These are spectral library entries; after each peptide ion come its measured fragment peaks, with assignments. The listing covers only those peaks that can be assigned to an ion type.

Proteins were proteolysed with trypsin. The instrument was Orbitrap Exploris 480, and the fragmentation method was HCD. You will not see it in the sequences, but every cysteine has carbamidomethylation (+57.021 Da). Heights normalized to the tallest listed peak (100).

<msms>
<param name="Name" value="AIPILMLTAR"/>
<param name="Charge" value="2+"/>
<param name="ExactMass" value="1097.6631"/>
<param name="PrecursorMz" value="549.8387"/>
<masses>704.412 914.549 157.133 591.326 457.777 175.119 817.493 460.288 324.229 185.129 347.204 104.053 112.086</masses>
<heights>100 37 33 32 29 25 24 14 13 9 7 3 3</heights>
<label>"y6" "y8" "a2" "y5" "y8^2" "y1" "y7" "y4" "internal IPI" "b2" "y3" "Imm-M" "Imm-R-NH3"</label>
</msms>
Conf.: 99%

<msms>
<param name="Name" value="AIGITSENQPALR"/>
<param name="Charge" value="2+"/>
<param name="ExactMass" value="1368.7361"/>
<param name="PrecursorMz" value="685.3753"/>
<masses>1015.515 242.149 157.133 1185.620 456.291 327.238 185.128 143.118 698.394 827.436 175.119 355.234 272.159 584.352 171.113 1128.600 508.258 998.484 997.506 897.438 215.139 896.447 288.202 1168.609 254.149 439.267 359.241 438.272 1167.604 676.366 189.087 457.737 197.128 525.303 341.186 187.144</masses>
<heights>100 43 41 37 30 23 22 18 16 14 10 6 6 6 6 5 4 3 3 3 3 2 2 2 2 2 2 2 1 1 1 1 1 1 1 1</heights>
<label>"y9" "b3" "a2" "y11" "y4" "a4" "b2" "internal IG-CO" "y6" "y7" "y1" "b4" "internal GIT" "y5" "internal IG" "y10" "y9^2" "y9-NH3" "y9-H2O" "b9-NH3" "internal IT" "b9-H2O" "y2" "y11-H2O 13C" "internal GIT-H2O" "y4-NH3" "y3" "b5-H2O" "y11-H2O" "precursor-H2O^2" "internal TS" "y8^2" "internal IT-H2O" "b6-H2O" "y6-NH3^2" "internal IT-CO"</label>
</msms>
Conf.: 99%